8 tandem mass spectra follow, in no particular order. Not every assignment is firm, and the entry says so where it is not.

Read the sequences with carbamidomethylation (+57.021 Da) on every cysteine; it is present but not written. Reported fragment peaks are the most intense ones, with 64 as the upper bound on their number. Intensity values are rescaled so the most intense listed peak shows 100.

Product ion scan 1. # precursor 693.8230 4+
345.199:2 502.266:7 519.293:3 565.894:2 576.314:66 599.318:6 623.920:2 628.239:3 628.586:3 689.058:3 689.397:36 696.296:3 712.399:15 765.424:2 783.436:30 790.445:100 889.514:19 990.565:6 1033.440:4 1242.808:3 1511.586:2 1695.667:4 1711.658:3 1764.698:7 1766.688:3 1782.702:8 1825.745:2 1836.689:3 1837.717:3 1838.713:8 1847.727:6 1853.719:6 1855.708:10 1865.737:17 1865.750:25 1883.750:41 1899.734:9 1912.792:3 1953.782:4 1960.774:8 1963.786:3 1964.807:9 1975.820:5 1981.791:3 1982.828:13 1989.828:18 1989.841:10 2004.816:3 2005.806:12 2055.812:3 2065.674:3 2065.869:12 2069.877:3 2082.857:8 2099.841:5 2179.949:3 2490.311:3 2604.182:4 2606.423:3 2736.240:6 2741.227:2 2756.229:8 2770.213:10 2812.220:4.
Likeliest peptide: APSVFPLAPCCGDTPSSTVTLGCLVK with a calcium ion in place of two protons (+37.947 Da) (unlocalised)
Confidence: 0.90
What each peak is:
- y6++, 345.199
- b5, 502.266
- y4, 519.293
- y5, 576.314
- b6, 599.318
- y6, 689.397
- b7, 712.399
- b8-H2O, 765.424
- b8, 783.436
- y7, 790.445
- y8, 889.514
- y9, 990.565
- b14, 1511.586
- b16, 1695.667
- b17-H2O, 1764.698
- b17, 1782.702
- b18-H2O, 1865.750
- b18, 1883.750
- b19-H2O, 1964.807
- b19, 1982.828
- y18, 1989.841
- b20-H2O, 2065.869
- y24, 2604.182

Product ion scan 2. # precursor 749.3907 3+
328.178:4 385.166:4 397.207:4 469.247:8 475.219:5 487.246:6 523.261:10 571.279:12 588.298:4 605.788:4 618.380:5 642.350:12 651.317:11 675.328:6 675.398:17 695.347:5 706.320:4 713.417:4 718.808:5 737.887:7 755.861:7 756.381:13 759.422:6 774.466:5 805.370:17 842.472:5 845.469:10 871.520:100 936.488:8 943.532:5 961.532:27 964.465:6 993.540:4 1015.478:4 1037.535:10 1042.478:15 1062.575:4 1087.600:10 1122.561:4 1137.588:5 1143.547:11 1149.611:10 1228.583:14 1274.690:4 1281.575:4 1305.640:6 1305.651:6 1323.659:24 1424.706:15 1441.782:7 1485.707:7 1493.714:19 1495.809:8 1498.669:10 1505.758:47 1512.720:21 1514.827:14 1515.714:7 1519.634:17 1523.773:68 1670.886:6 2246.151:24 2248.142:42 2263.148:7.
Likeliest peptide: DIVM(ox)TQTPASVSEPVGGTVTIK
Confidence: 0.90
What each peak is:
- b4, 475.219
- y6, 618.380
- y7, 675.398
- y8, 774.466
- b7, 805.370
- y9, 871.520
- b10-H2O, 1042.478
- y11, 1087.600
- b12-H2O, 1228.583
- y15, 1441.782
- y17, 1670.886
- precursor, 2246.151

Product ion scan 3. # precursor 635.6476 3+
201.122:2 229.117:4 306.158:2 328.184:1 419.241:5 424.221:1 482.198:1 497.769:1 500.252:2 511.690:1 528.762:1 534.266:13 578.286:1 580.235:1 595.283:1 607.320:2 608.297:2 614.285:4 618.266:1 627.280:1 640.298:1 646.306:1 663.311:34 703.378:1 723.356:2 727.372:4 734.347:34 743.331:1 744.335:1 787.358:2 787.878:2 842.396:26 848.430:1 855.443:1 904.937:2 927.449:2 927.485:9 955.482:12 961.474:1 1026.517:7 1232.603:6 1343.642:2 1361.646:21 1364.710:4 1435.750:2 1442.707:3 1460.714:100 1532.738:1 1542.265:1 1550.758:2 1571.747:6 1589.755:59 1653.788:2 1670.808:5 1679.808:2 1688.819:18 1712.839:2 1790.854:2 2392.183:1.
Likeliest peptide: DFKVTGLTEGLEYEFR at M+1
Confidence: 0.40
What each peak is:
- y4, 614.285
- b13++, 727.372
- y5, 743.331
- y5 13C, 744.335
- b15-NH3, 1712.839

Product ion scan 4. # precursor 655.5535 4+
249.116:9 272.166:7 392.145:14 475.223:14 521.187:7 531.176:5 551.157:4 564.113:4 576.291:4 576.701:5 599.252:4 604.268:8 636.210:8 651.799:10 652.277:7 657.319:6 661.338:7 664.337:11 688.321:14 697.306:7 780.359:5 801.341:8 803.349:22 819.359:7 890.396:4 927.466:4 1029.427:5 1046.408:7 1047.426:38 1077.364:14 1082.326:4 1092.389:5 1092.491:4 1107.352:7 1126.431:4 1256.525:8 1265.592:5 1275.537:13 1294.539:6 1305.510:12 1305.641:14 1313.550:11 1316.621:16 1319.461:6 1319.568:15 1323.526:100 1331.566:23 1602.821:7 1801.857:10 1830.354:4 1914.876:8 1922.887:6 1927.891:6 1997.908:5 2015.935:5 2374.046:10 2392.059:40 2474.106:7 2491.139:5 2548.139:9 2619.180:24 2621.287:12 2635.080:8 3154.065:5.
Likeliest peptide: AGVGM(ox)AGHPGLSQHLQDGAGGTEGEGGR
Confidence: 0.90
What each peak is:
- y5, 475.223
- y6, 604.268
- b8, 697.306
- y9-H2O, 801.341
- y9, 819.359
- y10, 890.396
- b24-H2O++, 1092.491
- y27-H2O++, 1265.592
- b14, 1316.621
- b21, 1914.876
- y20, 1922.887
- b22-H2O, 1997.908
- b22, 2015.935
- y25-H2O, 2374.046
- y25, 2392.059
- y26-NH3, 2474.106
- y26, 2491.139
- y27, 2548.139
- precursor, 2619.180

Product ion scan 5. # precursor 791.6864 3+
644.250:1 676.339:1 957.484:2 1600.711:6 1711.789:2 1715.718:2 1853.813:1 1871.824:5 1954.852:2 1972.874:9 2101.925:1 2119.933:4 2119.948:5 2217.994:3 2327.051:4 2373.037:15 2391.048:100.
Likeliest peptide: GDVFTCSVM(ox)HEALHN(-nh3)HYTQK
Confidence: 0.35
What each peak is:
- y5, 676.339
- b14, 1600.711
- y15, 1853.813
- y16, 1954.852
- y17, 2101.925
- precursor, 2373.037

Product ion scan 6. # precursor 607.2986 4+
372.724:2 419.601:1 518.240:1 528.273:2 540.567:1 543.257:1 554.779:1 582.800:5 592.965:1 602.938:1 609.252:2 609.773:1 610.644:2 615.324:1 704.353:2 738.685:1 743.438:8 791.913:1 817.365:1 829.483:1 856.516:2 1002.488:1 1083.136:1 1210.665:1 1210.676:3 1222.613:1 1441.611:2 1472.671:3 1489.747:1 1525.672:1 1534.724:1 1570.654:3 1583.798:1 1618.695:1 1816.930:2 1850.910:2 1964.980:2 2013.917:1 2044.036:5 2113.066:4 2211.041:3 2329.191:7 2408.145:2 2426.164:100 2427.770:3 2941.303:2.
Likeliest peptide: SKS(ph)PGLGHQEDPQEIPLKTER
Confidence: 0.55
Runners-up: S(ph)KSPGLGHQEDPQEIPLKTER [0.25]
What each peak is (best match):
- y13+++, 528.273
- precursor-H3PO4++++, 582.800
- y15+++, 592.965
- y6, 743.438
- y13++, 791.913
- y7, 856.516
- b18-H2O++, 1002.488
- y10, 1210.676
- b13, 1441.611
- b14-H3PO4, 1472.671
- b14, 1570.654
- y18, 2044.036
- y19-H3PO4, 2113.066
- y19, 2211.041
- precursor, 2426.164

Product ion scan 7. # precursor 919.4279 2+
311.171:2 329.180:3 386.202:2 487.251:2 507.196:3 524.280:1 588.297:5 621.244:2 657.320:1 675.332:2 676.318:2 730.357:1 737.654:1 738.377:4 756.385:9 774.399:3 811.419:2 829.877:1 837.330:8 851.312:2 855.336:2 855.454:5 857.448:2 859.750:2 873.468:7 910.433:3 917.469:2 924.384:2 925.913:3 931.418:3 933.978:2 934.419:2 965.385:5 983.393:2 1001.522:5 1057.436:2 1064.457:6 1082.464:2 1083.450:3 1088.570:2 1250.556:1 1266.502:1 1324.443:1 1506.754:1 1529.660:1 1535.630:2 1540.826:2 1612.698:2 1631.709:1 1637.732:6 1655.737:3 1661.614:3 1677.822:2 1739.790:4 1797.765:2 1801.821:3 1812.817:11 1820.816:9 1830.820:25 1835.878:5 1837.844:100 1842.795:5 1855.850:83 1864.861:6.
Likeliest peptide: no confident match

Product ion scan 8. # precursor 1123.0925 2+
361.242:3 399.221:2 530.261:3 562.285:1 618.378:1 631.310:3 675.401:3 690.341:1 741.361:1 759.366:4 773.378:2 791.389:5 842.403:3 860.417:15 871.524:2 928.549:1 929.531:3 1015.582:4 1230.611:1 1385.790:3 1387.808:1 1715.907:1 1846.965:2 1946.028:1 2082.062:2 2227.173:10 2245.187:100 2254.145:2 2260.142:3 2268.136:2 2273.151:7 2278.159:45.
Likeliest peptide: ADIVMTQTP(ox)ASVSGPVGGTVTIK
Confidence: 0.40
What each peak is:
- y3, 361.242
- b4, 399.221
- b5, 530.261
- y6, 618.378
- b6, 631.310
- y7, 675.401
- b7-H2O, 741.361
- b7, 759.366
- b8-H2O, 842.403
- b8, 860.417
- y9, 871.524
- y10, 928.549
- y11, 1015.582
- b12, 1230.611
- y15, 1385.790
- y18, 1715.907
- y19, 1846.965
- y20, 1946.028
- b22-NH3, 2082.062

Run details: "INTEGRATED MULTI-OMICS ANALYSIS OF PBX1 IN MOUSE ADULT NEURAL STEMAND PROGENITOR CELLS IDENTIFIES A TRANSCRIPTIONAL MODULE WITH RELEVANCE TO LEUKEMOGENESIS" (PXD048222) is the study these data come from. Material from Mus musculus was analysed. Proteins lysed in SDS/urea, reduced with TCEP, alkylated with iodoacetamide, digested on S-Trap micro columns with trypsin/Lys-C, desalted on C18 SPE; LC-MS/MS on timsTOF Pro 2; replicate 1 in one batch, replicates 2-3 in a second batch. The protease used was trypsin. Recorded on timsTOF Pro 2. Peaks come from MaxQuant's processed lists, in which most multiply charged fragments are given as 1+.